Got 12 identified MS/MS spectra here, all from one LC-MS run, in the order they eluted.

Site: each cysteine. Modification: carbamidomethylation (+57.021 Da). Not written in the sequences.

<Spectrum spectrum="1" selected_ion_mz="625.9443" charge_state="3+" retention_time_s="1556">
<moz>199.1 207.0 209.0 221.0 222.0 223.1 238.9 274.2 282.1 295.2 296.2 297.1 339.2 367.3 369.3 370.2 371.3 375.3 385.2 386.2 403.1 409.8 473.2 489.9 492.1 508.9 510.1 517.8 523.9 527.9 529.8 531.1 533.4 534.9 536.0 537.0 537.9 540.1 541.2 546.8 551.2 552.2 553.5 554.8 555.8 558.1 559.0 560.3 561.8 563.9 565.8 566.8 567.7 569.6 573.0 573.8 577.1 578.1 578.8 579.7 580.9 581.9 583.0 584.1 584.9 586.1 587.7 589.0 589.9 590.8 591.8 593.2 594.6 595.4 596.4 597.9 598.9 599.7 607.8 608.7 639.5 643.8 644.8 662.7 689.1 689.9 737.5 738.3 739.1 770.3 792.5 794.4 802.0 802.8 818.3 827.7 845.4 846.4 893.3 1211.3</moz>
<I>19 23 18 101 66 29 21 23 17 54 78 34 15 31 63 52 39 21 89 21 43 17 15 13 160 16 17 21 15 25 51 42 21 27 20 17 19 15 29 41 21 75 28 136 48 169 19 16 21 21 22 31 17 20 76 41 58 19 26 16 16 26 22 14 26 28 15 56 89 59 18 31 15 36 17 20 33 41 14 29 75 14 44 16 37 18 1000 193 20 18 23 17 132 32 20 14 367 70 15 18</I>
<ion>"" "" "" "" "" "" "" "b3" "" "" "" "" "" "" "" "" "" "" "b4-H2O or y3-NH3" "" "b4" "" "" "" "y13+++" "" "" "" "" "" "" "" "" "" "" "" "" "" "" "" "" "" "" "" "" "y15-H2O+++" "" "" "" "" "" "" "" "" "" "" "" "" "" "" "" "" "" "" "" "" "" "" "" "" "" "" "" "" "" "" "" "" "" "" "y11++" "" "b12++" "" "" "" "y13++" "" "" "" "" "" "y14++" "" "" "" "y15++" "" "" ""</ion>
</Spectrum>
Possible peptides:
1. GESEPVTDNETEEGRAR	very high
Calculated monoisotopic mass: 1874.8242 Da; Mass error: -7.0 ppm; Matched intensity: 42%; Protein's organism: Pseudomonas putida; Residues the ladder does not order: G1-E2, P5-V6, T7-E12, E13-R17

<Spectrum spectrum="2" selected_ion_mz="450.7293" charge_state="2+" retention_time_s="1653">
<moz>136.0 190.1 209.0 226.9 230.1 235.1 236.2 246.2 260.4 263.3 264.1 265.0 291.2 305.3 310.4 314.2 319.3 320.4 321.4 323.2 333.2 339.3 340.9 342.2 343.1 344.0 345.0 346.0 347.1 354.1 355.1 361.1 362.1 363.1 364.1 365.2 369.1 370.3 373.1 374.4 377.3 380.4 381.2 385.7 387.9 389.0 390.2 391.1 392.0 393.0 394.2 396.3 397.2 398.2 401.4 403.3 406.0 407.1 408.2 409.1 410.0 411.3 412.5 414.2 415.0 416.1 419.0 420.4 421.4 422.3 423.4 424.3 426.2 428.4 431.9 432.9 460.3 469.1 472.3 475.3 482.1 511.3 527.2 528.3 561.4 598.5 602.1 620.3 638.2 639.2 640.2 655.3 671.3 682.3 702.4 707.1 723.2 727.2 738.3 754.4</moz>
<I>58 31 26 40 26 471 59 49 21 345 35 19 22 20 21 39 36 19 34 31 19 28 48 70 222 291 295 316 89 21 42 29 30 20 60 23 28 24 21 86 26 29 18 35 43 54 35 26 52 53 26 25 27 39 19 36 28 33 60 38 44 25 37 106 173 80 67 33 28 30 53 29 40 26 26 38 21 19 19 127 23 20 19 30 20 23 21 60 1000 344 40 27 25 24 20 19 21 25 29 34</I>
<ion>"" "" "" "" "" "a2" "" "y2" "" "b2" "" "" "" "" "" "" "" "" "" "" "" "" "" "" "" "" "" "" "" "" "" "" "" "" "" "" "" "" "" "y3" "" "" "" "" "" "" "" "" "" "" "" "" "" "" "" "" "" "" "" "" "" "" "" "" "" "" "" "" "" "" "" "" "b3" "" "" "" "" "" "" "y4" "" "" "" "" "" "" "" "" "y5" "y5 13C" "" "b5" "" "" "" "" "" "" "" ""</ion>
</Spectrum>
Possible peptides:
1. YVYTQAR	high
Calculated monoisotopic mass: 899.4501 Da; Mass error: -6.7 ppm; Matched intensity: 37%; Protein's organism: Pseudomonas putida; Residues the ladder does not order: Y1-V2, A6-R7

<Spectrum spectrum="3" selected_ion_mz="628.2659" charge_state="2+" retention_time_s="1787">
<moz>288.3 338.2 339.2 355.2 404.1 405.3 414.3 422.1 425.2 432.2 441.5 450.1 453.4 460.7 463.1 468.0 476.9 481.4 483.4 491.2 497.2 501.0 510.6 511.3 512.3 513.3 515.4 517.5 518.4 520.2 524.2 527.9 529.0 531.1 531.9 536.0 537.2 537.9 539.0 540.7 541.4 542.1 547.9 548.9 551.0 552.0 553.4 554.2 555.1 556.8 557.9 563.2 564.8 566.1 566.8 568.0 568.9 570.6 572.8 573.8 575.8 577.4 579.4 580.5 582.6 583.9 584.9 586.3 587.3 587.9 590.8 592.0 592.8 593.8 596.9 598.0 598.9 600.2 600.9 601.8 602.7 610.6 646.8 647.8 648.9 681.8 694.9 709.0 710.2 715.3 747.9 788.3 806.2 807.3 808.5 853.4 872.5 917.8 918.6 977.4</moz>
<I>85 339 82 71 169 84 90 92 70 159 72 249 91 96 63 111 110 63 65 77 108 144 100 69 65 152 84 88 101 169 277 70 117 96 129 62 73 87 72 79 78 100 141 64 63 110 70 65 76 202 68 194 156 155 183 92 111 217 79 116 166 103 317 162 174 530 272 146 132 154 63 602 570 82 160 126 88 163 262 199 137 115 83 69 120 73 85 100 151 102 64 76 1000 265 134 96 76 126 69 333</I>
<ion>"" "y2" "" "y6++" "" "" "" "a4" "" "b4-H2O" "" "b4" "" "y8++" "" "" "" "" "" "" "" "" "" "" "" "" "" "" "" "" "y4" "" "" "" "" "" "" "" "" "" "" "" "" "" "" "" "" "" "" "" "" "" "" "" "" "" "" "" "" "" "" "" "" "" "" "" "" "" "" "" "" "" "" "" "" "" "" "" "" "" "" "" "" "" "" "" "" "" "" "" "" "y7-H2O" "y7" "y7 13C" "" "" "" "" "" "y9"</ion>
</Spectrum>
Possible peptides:
1. YDGNPGQADYR	very high
Calculated monoisotopic mass: 1254.5265 Da; Mass error: -7.4 ppm; Matched intensity: 20%; Protein's organism: Pseudomonas putida; Residues the ladder does not order: Y1-D2, G6-Q7, A8-D9, Y10-R11

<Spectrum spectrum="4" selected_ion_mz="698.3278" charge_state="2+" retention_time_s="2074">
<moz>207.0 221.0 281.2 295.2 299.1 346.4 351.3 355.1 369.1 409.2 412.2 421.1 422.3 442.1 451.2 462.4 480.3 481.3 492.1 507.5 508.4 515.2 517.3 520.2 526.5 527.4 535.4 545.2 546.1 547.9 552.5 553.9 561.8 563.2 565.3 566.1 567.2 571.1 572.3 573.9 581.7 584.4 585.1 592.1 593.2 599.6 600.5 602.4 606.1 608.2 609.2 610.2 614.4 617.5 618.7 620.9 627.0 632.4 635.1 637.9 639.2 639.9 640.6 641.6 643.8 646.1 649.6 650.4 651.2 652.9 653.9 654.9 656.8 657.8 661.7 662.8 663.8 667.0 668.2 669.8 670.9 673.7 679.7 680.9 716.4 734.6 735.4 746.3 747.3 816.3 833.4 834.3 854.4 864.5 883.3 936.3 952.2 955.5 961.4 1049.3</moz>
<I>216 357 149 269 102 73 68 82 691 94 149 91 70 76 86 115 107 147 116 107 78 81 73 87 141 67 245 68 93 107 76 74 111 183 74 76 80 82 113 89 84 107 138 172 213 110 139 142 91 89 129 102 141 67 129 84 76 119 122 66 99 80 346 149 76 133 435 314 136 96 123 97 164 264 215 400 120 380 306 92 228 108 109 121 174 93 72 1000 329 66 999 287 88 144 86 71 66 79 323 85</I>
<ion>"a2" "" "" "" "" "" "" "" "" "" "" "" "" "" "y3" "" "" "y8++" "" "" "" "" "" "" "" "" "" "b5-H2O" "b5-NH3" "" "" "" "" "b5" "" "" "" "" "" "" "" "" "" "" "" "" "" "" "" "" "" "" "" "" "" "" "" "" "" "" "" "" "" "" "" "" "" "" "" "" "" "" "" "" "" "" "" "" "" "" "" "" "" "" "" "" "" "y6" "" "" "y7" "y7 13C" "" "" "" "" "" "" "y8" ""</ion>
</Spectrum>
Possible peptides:
1. YASLQSPPTM[Oxidation]ER	very high
Calculated monoisotopic mass: 1394.6500 Da; Mass error: -6.4 ppm; Matched intensity: 21%; Protein's organism: Pseudomonas putida; Residues the ladder does not order: Y1-L4, P7-T9, M10-R12

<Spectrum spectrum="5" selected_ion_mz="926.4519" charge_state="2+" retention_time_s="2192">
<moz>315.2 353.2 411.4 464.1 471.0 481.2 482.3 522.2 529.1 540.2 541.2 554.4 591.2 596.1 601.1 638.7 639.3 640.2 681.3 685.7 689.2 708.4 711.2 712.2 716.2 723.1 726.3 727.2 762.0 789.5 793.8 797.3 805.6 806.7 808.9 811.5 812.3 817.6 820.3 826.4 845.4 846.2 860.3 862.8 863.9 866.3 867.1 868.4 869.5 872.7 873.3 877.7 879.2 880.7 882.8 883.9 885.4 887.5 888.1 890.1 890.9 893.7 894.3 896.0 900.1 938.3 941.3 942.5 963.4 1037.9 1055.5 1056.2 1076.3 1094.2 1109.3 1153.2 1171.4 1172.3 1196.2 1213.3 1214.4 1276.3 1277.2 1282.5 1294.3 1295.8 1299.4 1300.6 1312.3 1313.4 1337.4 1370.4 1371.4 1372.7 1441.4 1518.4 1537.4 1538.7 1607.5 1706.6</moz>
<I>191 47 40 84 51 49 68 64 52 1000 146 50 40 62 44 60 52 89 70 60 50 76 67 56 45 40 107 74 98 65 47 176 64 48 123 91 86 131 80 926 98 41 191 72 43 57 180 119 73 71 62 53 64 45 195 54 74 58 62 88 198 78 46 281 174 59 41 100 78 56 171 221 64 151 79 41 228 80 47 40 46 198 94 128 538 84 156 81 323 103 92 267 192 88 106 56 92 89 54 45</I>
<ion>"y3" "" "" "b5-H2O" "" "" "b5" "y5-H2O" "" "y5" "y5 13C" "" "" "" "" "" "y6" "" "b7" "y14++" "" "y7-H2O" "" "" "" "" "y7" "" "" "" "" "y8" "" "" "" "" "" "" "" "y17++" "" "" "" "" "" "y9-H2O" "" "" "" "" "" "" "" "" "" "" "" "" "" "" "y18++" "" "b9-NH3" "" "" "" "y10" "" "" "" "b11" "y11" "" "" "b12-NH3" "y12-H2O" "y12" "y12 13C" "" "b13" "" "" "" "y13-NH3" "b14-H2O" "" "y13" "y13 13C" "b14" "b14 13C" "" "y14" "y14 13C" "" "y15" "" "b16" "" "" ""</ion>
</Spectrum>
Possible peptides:
1. AEPIAAQDDGSASVPQPAK	very high
Calculated monoisotopic mass: 1850.9010 Da; Mass error: -6.4 ppm; Matched intensity: 54%; Protein's organism: Pseudomonas putida; Residues the ladder does not order: P3-I4, G10-S11, P15-Q16, P17-K19

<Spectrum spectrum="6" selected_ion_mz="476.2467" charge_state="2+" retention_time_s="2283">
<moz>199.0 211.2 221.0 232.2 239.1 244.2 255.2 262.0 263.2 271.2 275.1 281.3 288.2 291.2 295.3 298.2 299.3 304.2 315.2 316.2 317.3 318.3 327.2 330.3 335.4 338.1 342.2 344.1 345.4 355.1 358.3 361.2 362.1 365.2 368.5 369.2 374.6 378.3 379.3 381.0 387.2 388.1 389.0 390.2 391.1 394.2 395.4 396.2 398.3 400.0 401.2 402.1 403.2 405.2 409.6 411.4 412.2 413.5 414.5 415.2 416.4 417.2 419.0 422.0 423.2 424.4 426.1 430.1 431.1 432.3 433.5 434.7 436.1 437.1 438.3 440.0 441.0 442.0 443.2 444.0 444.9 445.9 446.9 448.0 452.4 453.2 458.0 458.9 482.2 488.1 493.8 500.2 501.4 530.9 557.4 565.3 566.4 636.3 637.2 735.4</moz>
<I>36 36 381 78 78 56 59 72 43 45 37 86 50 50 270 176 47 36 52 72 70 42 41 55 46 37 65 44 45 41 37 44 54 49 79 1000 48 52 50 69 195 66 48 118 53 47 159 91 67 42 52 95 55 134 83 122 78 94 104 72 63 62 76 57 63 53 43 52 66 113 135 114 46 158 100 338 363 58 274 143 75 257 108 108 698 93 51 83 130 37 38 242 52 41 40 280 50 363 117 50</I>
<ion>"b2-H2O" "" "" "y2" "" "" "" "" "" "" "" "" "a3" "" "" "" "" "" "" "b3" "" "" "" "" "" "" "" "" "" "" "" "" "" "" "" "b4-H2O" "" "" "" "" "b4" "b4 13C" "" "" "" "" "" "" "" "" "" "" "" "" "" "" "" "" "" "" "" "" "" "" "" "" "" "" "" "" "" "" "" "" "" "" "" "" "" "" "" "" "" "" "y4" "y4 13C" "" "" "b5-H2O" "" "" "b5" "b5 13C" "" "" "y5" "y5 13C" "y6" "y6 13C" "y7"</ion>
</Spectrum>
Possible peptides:
1. DTVALGYGR	very high
Calculated monoisotopic mass: 950.4821 Da; Mass error: -3.5 ppm; Matched intensity: 33%; Protein's organism: Pseudomonas putida; Residues the ladder does not order: D1-T2, G6-Y7, G8-R9

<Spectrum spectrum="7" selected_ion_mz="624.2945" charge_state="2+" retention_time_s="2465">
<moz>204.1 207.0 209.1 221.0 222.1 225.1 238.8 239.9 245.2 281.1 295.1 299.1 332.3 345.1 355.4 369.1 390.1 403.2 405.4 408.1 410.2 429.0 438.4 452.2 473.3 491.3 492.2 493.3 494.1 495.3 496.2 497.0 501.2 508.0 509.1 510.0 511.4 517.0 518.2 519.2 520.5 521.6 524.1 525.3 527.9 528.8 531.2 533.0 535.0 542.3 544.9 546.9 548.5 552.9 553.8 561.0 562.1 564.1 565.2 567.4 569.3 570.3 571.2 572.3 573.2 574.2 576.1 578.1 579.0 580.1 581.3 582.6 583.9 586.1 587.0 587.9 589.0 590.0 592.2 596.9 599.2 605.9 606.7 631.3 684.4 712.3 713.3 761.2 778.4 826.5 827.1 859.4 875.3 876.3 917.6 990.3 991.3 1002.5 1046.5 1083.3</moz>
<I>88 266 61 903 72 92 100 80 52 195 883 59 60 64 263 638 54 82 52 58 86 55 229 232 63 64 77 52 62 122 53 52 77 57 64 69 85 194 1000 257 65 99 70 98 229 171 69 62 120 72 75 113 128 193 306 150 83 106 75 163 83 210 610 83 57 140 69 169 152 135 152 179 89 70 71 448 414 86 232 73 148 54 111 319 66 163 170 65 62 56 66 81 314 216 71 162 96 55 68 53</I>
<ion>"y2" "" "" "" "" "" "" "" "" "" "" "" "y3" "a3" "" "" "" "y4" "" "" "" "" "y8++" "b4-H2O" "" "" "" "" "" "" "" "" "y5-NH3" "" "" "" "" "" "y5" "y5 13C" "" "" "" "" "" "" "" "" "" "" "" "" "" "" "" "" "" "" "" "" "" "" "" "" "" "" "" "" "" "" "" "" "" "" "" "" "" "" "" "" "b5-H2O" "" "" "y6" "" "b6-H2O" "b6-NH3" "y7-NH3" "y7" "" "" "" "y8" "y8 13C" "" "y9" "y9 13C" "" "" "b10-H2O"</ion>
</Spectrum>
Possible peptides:
1. EQDPFIDAQGK	very high
Calculated monoisotopic mass: 1246.5830 Da; Mass error: -6.8 ppm; Matched intensity: 25%; Protein's organism: Pseudomonas putida; Residues the ladder does not order: E1-Q2, G10-K11

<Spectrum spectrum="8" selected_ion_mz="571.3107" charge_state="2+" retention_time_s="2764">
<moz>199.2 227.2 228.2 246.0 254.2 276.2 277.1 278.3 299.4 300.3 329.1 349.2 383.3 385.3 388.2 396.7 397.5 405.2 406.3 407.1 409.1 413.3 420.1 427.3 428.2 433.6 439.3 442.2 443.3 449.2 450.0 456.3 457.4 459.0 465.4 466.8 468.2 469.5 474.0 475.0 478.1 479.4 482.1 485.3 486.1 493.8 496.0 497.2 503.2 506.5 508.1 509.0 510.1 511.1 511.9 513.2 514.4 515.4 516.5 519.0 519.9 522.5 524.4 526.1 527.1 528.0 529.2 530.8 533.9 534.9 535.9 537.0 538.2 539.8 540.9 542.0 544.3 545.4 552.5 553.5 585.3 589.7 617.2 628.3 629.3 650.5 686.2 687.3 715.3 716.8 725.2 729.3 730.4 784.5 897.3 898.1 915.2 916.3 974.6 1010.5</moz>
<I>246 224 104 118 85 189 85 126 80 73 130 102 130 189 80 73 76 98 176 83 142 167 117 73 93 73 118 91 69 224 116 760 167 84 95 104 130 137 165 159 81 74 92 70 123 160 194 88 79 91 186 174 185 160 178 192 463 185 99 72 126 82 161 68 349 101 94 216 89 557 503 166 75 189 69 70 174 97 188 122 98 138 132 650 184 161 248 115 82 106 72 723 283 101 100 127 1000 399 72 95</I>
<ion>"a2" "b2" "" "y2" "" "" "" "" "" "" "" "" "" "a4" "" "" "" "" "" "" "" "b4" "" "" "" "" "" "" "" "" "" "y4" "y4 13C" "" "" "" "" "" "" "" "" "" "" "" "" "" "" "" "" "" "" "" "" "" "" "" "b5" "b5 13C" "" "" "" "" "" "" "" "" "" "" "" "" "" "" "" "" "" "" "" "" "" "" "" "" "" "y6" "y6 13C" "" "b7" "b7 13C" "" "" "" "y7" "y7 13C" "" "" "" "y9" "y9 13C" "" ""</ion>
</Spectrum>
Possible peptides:
1. LLGETGDPLAR	very high
Calculated monoisotopic mass: 1140.6139 Da; Mass error: -6.2 ppm; Matched intensity: 36%; Protein's organism: Pseudomonas putida; Residues the ladder does not order: G3-E4, G6-D7, P8-L9, A10-R11

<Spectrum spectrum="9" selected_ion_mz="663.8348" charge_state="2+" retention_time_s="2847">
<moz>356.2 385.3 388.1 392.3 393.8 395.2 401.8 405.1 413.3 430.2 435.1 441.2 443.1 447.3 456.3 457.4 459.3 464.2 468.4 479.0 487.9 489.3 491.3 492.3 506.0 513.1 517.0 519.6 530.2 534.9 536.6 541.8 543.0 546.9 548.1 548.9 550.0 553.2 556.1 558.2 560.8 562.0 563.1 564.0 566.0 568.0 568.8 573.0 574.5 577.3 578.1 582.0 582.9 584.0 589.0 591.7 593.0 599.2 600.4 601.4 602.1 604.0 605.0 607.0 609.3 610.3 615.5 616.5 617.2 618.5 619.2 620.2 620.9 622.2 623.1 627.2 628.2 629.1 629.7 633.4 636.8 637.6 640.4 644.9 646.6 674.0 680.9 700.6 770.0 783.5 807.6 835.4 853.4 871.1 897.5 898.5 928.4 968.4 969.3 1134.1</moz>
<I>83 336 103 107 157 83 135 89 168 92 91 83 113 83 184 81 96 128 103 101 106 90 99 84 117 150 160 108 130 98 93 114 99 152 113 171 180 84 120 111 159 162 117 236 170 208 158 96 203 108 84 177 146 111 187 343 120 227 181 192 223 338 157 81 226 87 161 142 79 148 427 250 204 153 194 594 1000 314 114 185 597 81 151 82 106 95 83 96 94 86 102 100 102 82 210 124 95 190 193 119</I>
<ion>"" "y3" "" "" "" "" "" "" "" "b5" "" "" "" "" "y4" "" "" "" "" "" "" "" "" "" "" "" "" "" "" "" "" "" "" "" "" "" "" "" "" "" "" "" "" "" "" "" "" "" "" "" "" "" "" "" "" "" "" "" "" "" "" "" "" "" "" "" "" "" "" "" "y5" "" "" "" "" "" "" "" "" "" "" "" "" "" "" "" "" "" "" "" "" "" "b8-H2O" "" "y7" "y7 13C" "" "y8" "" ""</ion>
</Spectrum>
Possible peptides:
1. TASVADYYAPIR	high
Calculated monoisotopic mass: 1325.6616 Da; Mass error: -4.9 ppm; Matched intensity: 10%; Protein's organism: Pseudomonas putida; Residues the ladder does not order: T1-V4, D6-Y7, P10-R12

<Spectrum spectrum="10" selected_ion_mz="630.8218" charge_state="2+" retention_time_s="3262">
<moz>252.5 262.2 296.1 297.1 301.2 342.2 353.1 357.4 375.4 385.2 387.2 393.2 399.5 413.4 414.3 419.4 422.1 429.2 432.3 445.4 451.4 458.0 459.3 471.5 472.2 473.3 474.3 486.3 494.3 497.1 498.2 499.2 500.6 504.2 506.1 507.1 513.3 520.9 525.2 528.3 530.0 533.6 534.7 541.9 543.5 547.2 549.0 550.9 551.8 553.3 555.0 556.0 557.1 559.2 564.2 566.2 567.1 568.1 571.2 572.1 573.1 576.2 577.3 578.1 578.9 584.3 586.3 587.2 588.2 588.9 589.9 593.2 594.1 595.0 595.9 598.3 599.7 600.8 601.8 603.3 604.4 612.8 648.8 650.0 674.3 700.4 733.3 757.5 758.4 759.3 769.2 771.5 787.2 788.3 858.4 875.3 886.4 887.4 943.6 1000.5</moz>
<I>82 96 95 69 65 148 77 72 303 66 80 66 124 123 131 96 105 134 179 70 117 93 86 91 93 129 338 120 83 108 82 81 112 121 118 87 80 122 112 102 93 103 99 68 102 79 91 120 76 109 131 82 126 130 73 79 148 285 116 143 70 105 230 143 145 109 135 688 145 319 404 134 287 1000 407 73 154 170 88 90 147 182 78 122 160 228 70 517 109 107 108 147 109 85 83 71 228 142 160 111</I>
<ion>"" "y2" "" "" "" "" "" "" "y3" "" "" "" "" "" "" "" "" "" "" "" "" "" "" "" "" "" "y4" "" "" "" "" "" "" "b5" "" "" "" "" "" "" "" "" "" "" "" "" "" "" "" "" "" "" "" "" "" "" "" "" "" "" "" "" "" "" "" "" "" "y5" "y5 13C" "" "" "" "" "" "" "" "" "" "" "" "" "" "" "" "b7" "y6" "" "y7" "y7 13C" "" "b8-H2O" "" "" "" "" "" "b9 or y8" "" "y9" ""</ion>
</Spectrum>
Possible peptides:
1. DSDGEGLLVLSR	very high
Calculated monoisotopic mass: 1259.6357 Da; Mass error: -5.3 ppm; Matched intensity: 22%; Protein's organism: Pseudomonas putida; Residues the ladder does not order: D1-D3, G4-E5, S11-R12

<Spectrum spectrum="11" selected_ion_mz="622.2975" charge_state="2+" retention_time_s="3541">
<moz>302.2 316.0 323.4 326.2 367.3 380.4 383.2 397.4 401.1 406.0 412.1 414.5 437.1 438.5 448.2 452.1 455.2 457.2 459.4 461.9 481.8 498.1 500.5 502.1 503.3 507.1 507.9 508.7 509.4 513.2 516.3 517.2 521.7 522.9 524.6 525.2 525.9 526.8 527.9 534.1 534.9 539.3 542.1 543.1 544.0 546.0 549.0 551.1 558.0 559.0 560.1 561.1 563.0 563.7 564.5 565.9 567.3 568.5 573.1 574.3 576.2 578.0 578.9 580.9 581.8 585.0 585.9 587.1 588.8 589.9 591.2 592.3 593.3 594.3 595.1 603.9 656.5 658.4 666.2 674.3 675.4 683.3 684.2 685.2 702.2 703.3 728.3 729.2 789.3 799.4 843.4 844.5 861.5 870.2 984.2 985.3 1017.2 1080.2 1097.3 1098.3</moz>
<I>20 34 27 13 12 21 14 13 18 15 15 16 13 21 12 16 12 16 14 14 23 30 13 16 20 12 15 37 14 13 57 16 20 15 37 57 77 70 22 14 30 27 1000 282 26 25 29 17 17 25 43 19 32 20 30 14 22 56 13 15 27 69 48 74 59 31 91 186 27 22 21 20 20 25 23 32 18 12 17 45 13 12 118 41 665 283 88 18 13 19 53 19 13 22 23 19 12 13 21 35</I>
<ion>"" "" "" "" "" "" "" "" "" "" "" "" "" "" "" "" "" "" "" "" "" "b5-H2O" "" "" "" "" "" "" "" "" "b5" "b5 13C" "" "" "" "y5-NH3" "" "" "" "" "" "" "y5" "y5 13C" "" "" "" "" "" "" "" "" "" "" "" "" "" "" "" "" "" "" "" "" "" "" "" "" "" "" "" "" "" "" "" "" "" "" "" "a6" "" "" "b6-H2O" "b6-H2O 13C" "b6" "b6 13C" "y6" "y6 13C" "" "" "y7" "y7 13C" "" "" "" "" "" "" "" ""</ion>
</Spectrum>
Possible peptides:
1. TAEVDWPANLQ	very high
Calculated monoisotopic mass: 1242.5881 Da; Mass error: -6.1 ppm; Matched intensity: 55%; Protein's organism: Pseudomonas putida; Residues the ladder does not order: T1-V4, P7-Q11

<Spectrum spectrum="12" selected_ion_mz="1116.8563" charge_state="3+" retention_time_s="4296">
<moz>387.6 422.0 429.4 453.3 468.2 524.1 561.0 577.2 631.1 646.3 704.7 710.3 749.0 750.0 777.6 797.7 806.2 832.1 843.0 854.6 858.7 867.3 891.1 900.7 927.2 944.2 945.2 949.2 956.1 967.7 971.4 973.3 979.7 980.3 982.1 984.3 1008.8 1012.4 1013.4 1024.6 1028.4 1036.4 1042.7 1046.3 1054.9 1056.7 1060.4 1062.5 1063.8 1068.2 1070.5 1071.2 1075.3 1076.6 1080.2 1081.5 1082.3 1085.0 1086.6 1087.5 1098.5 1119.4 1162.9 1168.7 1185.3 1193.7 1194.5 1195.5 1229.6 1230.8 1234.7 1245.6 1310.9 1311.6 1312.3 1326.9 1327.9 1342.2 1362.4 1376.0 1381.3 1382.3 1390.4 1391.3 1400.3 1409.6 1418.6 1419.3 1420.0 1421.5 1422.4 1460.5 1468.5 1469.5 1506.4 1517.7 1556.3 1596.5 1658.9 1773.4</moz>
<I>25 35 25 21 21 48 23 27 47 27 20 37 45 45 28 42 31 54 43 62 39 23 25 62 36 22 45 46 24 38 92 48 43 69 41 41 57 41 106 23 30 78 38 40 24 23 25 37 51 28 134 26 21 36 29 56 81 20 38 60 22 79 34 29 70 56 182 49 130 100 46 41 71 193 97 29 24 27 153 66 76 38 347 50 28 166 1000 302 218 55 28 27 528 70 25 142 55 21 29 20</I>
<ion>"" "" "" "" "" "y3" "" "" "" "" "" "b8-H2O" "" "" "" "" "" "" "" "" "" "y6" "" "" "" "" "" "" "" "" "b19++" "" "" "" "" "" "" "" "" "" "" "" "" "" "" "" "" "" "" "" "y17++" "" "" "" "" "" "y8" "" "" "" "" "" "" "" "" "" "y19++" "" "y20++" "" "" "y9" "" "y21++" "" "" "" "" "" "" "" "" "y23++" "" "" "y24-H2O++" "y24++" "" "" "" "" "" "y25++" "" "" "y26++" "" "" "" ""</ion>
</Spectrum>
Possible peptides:
1. EANVVGGTYAFTDNLSTSLYYSKVEDYWR	very high
Calculated monoisotopic mass: 3347.5623 Da; Mass error: -4.5 ppm; Matched intensity: 44%; Protein's organism: Pseudomonas putida; Residues the ladder does not order: E1-N3, G7-T8, F11-T12, D13-L19, S22-K23, V24-D26, Y27-R29

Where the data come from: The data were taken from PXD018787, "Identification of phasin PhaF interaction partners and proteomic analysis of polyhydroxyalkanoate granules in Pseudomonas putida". Species sampled: Pseudomonas putida KT2440. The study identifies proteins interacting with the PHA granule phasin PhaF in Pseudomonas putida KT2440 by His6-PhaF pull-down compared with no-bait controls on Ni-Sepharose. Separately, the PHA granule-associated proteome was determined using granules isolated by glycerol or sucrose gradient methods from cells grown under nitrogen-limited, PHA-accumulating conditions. Sample conditions: strain: KT2440; material: PHA granules; medium: M63 nitrogen-limited minimal medium with 15 mM sodium octanoate; time: 24 hours; extract: glycerol gradient granule isolation. For digestion, trypsin was used. Note that the data were acquired on LTQ Orbitrap Velos with CID fragmentation. MS2 resolution: low (0.5 m/z tolerance).